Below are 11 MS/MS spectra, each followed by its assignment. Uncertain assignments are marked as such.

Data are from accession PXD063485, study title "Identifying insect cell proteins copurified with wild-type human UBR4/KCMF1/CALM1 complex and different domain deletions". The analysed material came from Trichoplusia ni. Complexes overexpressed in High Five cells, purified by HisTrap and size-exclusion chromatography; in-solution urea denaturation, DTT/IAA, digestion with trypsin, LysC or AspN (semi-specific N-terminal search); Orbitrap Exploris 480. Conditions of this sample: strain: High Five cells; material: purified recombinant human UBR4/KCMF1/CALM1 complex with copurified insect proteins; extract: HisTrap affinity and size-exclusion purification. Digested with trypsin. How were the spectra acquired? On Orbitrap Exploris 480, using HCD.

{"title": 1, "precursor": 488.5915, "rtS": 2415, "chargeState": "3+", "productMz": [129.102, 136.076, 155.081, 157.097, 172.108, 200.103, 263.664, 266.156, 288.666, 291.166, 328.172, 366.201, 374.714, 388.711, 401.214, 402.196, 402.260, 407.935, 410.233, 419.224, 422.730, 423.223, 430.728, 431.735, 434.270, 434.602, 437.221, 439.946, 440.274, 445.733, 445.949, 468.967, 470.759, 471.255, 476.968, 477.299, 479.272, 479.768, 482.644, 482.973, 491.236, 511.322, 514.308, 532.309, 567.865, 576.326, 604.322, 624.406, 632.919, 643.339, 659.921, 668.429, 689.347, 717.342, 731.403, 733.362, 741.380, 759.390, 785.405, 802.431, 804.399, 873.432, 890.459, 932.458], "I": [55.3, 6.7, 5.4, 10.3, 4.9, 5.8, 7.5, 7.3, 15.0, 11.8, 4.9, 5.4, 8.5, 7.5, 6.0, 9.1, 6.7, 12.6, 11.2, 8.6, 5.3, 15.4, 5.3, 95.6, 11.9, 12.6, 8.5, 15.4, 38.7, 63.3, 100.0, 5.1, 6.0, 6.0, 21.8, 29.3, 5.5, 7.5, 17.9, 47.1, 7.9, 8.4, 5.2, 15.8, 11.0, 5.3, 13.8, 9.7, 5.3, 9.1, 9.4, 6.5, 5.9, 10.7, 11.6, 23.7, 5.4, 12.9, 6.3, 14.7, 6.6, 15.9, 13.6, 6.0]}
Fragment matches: 129.102 y1-H2O; 136.076 Y immonium; 291.166 y3; 328.172 b3; 401.214 y4-H2O; 402.196 y4-NH3; 419.224 y4; 430.728 y8^2; 491.236 b4; 532.309 y5; 576.326 a5; 604.322 b5; 643.339 y6-NH3; 731.403 y7; 733.362 b6; 804.399 b7; 932.458 b8
Suggested sequence: [+57.0215]-GGRYLEAQIQGSK (50%); alternatively none of these (50%)

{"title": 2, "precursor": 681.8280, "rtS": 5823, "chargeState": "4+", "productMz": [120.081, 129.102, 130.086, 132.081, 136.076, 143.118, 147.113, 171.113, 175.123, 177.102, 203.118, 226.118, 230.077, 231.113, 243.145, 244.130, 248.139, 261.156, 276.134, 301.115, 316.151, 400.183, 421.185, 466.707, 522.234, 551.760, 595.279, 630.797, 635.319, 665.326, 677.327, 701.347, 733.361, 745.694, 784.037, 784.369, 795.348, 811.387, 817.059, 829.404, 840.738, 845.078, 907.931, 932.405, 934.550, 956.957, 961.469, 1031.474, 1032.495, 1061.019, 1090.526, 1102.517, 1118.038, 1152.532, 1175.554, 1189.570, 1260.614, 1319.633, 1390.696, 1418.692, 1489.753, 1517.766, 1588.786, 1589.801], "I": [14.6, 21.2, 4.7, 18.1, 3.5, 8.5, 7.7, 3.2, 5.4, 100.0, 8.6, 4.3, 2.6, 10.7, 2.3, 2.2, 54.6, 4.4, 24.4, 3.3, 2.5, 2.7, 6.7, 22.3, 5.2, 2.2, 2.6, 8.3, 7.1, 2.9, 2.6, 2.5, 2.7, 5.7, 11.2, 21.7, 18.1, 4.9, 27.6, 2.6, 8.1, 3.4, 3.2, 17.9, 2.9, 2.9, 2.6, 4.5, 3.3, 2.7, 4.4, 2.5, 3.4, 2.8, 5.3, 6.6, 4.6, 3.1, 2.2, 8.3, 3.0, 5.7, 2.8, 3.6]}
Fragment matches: 120.081 F immonium; 129.102 y1-H2O; 130.086 y1-NH3; 136.076 Y immonium; 143.118 AV-CO internal; 147.113 y1; 171.113 AV internal; 177.102 a1; 230.077 DN internal; 243.145 y2-H2O; 244.130 y2-NH3; 248.139 a2; 261.156 y2; 276.134 b2; 301.115 DNA internal; 400.183 AVDN internal; 421.185 y3; 466.707 y7^2; 522.234 y4; 551.760 y9^2; 595.279 y10^2; 630.797 y11^2; 635.319 y5; 677.327 prec-H2O^4; 745.694 y19^3; 784.037 y20^3; 784.369 y20^3+i; 795.348 y6; 817.059 y21^3; 840.738 y22^3; 932.405 y7; 956.957 b17-NH3^2; 1031.474 y8; 1061.019 y18^2; 1090.526 b9-NH3; 1102.517 y9; 1118.038 y19^2; 1175.554 y20^2; 1260.614 y22^2
Suggested sequence: [+57.0215]-FAVDNAIYREIDASAVHC[+57.0215]LTC[+57.0215]NK (85%); alternatively none of these (15%)
Calculated monoisotopic mass: 2723.2796 Da; Precursor mass error: +1.2 ppm; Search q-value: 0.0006

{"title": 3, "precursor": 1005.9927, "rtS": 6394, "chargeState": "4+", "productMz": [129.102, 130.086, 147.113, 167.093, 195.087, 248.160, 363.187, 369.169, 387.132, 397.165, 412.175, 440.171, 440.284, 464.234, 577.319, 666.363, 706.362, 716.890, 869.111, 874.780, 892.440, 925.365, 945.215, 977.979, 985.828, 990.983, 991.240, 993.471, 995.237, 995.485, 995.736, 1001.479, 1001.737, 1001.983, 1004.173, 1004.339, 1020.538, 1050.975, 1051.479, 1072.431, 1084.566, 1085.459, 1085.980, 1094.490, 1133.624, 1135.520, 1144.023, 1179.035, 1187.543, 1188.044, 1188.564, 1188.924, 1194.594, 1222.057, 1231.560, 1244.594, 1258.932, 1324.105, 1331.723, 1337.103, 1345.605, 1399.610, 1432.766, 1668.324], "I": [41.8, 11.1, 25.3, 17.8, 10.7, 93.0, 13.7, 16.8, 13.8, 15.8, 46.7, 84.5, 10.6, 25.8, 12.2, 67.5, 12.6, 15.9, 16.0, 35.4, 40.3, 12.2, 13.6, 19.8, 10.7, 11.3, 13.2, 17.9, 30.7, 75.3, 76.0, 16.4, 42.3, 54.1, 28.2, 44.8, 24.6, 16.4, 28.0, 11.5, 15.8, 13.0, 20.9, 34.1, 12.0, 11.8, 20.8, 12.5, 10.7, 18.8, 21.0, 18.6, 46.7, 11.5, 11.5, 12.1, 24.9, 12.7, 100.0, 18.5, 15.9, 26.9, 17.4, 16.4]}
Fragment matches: 129.102 y1-H2O; 130.086 y1-NH3; 147.113 y1; 167.093 GH-CO internal; 195.087 GH internal; 248.160 y2; 363.187 y3; 387.132 PC[+57.0215]E internal; 412.175 a4; 440.171 b4; 440.284 PTLK internal; 464.234 y4; 577.319 y5; 666.363 y11^2; 706.362 y6; 716.890 y12^2; 874.780 y23^3; 892.440 y7; 925.365 b8; 993.471 b17^2; 1001.479 prec-H2O^4; 1001.737 prec-NH3^4; 1001.983 prec-NH3^4+i; 1020.538 y8; 1050.975 b18^2; 1051.479 b18^2+i; 1072.431 b9; 1085.980 b19-NH3^2; 1094.490 b19^2; 1133.624 y9; 1135.520 b20-NH3^2; 1144.023 b20^2; 1179.035 b21-NH3^2; 1187.543 b21^2; 1188.044 b21^2+i; 1194.594 y31^3; 1222.057 b22-H2O^2; 1331.723 y11; 1337.103 b24-NH3^2; 1345.605 b24^2; 1399.610 b12; 1432.766 y12
Suggested sequence: [+43.0058]-AMGHPC[+57.0215]EVFVIDTRTIDDSVSSQTPTLKWEITDTK (80%); alternatively none of these (20%)

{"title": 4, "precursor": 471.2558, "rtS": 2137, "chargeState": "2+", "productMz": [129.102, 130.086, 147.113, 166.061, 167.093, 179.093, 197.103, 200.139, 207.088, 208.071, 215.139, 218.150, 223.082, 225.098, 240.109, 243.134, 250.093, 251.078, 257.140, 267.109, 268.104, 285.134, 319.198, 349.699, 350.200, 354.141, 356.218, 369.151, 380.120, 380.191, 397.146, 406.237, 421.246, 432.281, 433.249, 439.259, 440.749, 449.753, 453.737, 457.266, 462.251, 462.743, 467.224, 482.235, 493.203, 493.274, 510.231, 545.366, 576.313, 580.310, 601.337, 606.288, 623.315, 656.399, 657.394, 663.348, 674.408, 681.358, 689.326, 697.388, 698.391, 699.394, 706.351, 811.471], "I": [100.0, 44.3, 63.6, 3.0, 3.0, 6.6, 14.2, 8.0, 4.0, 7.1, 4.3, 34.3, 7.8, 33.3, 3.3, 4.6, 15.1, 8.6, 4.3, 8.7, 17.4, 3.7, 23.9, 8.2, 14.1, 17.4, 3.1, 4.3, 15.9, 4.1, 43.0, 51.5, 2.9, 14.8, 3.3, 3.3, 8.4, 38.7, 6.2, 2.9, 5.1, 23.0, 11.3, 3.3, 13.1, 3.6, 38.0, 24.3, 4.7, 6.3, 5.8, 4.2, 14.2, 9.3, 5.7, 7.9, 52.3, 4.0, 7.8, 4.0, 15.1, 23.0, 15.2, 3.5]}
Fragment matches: 129.102 y1-H2O; 130.086 y1-NH3; 147.113 y1; 200.139 y2-H2O; 215.139 LT internal; 218.150 y2; 240.109 a2; 243.134 EI internal; 250.093 b2-H2O; 267.109 HE internal; 268.104 b2; 319.198 y3; 356.218 EIL internal; 369.151 a3; 380.191 HEI internal; 397.146 b3; 406.237 y7^2; 432.281 y4; 457.266 EILT internal; 462.251 prec-H2O^2; 462.743 prec-NH3^2; 482.235 a4; 493.274 HEIL internal; 510.231 b4; 545.366 y5; 623.315 b5; 656.399 y6-H2O; 674.408 y6; 706.351 b6-H2O; 811.471 y7
Suggested sequence: [+43.0058]-SHEILTAK (90%)
Calculated monoisotopic mass: 940.4978 Da; Precursor mass error: -0.8 ppm; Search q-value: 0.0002

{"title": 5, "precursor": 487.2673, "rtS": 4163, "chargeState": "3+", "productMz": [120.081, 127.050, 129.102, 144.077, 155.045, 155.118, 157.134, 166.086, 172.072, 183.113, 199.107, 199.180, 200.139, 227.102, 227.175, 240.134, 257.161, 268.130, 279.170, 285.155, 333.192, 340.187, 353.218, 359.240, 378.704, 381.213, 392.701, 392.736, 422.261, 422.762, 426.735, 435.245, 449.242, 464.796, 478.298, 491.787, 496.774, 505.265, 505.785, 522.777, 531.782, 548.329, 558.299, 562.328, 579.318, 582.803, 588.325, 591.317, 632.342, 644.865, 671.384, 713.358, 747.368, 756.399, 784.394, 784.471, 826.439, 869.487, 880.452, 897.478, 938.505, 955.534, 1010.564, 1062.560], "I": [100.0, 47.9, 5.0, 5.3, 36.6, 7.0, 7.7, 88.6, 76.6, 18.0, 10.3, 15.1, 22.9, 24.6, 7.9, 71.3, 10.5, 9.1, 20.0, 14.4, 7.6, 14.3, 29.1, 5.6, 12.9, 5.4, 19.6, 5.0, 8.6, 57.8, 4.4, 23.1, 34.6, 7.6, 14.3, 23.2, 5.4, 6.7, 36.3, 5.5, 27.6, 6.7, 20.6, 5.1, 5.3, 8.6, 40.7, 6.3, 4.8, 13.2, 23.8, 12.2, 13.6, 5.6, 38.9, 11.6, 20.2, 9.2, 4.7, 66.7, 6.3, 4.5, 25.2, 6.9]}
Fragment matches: no assignments
Suggested sequence: no peptide assigned

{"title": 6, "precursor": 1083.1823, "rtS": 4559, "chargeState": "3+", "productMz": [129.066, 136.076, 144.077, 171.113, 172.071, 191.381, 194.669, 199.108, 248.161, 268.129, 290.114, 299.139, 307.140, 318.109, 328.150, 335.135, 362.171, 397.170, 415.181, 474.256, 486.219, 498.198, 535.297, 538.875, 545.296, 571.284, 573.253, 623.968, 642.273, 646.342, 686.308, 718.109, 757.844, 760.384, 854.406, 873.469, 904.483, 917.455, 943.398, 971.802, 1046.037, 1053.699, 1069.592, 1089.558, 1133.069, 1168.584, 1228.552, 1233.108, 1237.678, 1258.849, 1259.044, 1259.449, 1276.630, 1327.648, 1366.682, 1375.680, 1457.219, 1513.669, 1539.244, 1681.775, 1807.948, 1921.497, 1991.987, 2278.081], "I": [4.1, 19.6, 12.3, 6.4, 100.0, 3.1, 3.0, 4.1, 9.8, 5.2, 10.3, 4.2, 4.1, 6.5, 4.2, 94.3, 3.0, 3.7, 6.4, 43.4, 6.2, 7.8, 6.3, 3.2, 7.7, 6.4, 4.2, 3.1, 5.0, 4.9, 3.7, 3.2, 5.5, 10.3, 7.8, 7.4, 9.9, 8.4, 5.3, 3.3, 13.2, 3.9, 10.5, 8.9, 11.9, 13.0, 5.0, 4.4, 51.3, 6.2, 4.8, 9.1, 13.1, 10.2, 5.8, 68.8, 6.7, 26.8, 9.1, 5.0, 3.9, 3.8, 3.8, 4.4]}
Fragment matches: 136.076 Y immonium; 144.077 a1; 171.113 VA internal; 172.071 b1; 199.108 PT internal; 248.161 y2; 307.140 a2; 318.109 b2-NH3; 328.150 PET internal; 335.135 b2; 362.171 YPT internal; 415.181 PTSE internal; 474.256 y4; 486.219 PTSEA internal; 498.198 b3; 535.297 y10^2; 545.296 y5; 573.253 PTSEAS internal; 646.342 y6; 760.384 y7; 873.469 y8; 904.483 y17^2; 917.455 y27^3; 971.802 y28^3; 1046.037 y20^2; 1069.592 y10; 1089.558 y21^2; 1133.069 y22^2; 1168.584 y23^2; 1233.108 y24^2; 1237.678 y12; 1276.630 y25^2; 1366.682 y27-H2O^2; 1375.680 y27^2; 1457.219 y28^2; 1807.948 y17
Suggested sequence: [+43.0058]-QYYPTSEASSPADERVADPAPVINTAPETK (90%)
Calculated monoisotopic mass: 3246.5317 Da; Precursor mass error: -2.0 ppm; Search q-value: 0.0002

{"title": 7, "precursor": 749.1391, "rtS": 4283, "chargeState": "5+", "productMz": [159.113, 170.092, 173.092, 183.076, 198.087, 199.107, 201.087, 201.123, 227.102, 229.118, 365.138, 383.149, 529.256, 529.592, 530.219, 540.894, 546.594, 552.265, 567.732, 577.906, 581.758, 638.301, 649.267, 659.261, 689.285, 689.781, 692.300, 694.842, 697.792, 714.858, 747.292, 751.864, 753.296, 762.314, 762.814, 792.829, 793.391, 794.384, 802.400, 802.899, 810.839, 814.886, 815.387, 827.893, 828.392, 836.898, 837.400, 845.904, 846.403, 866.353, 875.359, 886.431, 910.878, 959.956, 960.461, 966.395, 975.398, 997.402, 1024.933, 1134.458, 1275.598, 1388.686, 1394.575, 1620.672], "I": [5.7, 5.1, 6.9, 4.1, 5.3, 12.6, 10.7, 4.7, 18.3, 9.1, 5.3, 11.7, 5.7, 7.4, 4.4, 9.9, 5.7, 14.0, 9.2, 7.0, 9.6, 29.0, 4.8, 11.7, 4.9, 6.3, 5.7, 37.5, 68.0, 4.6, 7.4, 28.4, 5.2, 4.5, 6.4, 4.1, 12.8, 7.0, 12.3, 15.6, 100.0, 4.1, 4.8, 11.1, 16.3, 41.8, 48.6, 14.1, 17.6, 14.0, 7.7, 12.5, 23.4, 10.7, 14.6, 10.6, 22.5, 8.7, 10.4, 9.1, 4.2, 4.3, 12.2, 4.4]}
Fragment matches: 173.092 EA-CO internal; 183.076 EA-H2O internal; 199.107 EP-CO internal; 201.087 EA internal; 201.123 VE-CO internal; 227.102 EP internal; 229.118 VE internal; 365.138 b3-H2O; 383.149 b3; 530.219 b4; 540.894 y12^3; 567.732 y8^2; 581.758 b9^2; 638.301 b10^2; 649.267 y9^2; 659.261 b5; 694.842 b11^2; 697.792 y10^2; 751.864 b12^2; 762.314 y11^2; 762.814 y11^2+i; 810.839 y12^2; 836.898 b14-H2O^2; 837.400 b14-H2O^2+i; 845.904 b14^2; 846.403 b14^2+i; 866.353 y13-H2O^2; 875.359 y13^2; 886.431 b15-H2O^2; 910.878 y14^2; 959.956 b16^2; 960.461 b16^2+i; 966.395 y15-H2O^2; 975.398 y15^2; 997.402 y7; 1024.933 y16^2; 1134.458 y8; 1275.598 b10; 1388.686 b11; 1394.575 y10; 1620.672 y12
Suggested sequence: NMHFEPRSYLLNTSVEAEPEPYHEC[+57.0215]RMC[+57.0215]NK selected as M+3 (99%)
Calculated monoisotopic mass: 3737.6483 Da

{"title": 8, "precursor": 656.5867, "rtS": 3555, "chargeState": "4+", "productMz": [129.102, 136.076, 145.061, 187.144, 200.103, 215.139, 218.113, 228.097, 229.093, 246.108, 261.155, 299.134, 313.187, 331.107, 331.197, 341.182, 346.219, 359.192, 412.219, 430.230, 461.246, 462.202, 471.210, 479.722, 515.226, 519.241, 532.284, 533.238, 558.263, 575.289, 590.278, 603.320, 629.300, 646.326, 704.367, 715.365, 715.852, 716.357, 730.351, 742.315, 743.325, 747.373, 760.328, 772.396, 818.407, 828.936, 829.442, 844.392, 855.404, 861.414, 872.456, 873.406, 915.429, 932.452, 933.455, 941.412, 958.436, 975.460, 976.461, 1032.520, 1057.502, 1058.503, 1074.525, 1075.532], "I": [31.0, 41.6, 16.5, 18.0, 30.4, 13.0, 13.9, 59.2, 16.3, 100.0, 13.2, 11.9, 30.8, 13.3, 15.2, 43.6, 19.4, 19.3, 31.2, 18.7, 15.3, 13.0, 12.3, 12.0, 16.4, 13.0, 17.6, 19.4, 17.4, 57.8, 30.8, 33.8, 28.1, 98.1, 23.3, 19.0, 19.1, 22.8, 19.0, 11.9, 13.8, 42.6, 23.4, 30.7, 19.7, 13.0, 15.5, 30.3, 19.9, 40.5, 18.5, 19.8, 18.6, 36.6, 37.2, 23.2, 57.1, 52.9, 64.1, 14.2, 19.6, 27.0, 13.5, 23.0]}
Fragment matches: 129.102 y1-H2O; 136.076 Y immonium; 261.155 y2; 519.241 y4; 590.278 y5; 715.365 b6; 715.852 y12^2; 716.357 y12^2+i; 772.396 y13^2; 828.936 y14^2; 829.442 y14^2+i; 872.456 y15^2
Suggested sequence: SKIEEQYSLLSRQQNNLAEENK selected as M+2 (90%)
Calculated monoisotopic mass: 2620.3093 Da; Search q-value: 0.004

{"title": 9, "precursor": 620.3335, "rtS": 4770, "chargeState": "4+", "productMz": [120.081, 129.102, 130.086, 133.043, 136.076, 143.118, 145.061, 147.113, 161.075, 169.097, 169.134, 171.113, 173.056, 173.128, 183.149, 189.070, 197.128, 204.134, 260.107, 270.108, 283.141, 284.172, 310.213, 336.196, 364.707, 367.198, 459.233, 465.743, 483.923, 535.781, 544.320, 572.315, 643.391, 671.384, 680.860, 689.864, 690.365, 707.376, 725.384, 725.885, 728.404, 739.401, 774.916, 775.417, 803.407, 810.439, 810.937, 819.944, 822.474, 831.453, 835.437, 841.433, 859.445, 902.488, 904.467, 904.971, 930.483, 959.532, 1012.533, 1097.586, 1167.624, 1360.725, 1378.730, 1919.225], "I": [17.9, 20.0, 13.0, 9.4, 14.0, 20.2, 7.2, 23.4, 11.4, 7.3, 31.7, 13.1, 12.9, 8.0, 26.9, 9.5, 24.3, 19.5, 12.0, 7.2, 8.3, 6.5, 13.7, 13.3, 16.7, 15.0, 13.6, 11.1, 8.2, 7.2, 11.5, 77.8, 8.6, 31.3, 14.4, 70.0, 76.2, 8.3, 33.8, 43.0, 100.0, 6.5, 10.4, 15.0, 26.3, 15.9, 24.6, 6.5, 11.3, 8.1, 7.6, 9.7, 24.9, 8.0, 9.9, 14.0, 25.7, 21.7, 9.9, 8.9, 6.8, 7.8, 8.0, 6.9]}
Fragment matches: 129.102 y1-H2O; 130.086 y1-NH3; 136.076 Y immonium; 143.118 GL-CO internal; 147.113 y1; 161.075 GM-CO internal; 169.097 AP internal; 171.113 GL internal; 189.070 GM internal; 204.134 y2; 260.107 GMA internal; 283.141 APN internal; 336.196 b6^2; 364.707 b7^2; 367.198 y3; 459.233 b4; 465.743 b9^2; 483.923 y14^3; 544.320 a5; 572.315 b5; 643.391 a6; 671.384 b6; 680.860 y13-H2O^2; 689.864 y13^2; 690.365 y13^2+i; 725.384 y14^2; 725.885 y14^2+i; 728.404 b7; 774.916 y15^2; 775.417 y15^2+i; 810.439 y16^2; 810.937 y16^2+i; 822.474 y8; 831.453 a8; 841.433 b8-H2O; 859.445 b8; 902.488 a9; 904.467 y18^2; 904.971 y18^2+i; 930.483 b9; 959.532 y9; 1012.533 b10-NH3; 1167.624 y11; 1378.730 y13
Suggested sequence: [+43.0058]-RTTGLVGMAVAPNAHHTLGALYGK (75%); alternatively none of these (25%)

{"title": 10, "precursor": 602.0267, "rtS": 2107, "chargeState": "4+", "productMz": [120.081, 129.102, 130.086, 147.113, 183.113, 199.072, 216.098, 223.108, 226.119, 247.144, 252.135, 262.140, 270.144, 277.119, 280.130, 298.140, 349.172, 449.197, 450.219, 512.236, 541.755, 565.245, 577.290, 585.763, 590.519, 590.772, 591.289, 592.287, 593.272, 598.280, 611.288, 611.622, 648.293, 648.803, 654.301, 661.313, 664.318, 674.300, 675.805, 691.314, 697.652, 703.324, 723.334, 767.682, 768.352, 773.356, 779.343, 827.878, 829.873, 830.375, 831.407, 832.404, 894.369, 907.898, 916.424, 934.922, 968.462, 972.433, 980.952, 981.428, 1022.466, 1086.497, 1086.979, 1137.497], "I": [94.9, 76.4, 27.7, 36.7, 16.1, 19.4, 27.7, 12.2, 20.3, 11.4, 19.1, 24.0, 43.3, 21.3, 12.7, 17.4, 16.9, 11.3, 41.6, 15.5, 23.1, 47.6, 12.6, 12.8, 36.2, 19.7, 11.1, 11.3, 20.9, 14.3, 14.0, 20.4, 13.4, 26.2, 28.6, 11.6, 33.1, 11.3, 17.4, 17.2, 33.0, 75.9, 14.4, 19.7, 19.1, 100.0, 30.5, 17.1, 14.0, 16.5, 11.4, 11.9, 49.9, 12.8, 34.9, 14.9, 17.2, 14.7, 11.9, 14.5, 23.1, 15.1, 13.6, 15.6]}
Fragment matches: 120.081 F immonium; 129.102 y1-H2O; 130.086 y1-NH3; 147.113 y1; 199.072 b2; 247.144 VF internal; 262.140 y2; 270.144 a3; 277.119 FE internal; 280.130 b3-H2O; 298.140 b3; 349.172 y3; 450.219 y4; 565.245 y5; 611.288 y16^3; 611.622 y16^3+i; 654.301 y17^3; 664.318 y6; 675.805 y12^2; 703.324 y18^3; 773.356 y20^3; 779.343 y7; 894.369 y8; 916.424 y16^2; 972.433 y17-NH3^2; 980.952 y17^2; 1022.466 y9; 1137.497 y10
Suggested sequence: SQ[-17.0265]VFESTRHNVDKDDVDTSDK (40%); alternatively SQVFESTRHN[-17.0265]VDKDDVDTSDK (10%); alternatively none of these (50%)
Localization is not certain.

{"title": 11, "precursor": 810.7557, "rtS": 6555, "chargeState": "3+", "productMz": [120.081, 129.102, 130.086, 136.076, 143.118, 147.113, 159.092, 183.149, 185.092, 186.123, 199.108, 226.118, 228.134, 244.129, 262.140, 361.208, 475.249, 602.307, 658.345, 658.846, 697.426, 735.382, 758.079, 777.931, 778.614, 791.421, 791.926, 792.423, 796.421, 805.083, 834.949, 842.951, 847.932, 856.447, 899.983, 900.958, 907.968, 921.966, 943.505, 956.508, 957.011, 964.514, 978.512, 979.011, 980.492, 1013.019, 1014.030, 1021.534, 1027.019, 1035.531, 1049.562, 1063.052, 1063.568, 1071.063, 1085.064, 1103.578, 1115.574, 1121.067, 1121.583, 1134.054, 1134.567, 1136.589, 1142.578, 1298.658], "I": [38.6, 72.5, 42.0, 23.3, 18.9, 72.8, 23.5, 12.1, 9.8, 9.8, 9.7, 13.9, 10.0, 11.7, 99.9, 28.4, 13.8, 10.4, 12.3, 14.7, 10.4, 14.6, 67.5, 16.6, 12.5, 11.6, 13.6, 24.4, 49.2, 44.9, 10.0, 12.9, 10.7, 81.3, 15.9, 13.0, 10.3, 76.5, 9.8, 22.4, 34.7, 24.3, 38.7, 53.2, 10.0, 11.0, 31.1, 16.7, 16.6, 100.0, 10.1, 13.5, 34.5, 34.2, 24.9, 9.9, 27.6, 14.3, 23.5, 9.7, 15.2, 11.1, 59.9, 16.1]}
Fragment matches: no assignments
Suggested sequence: unknown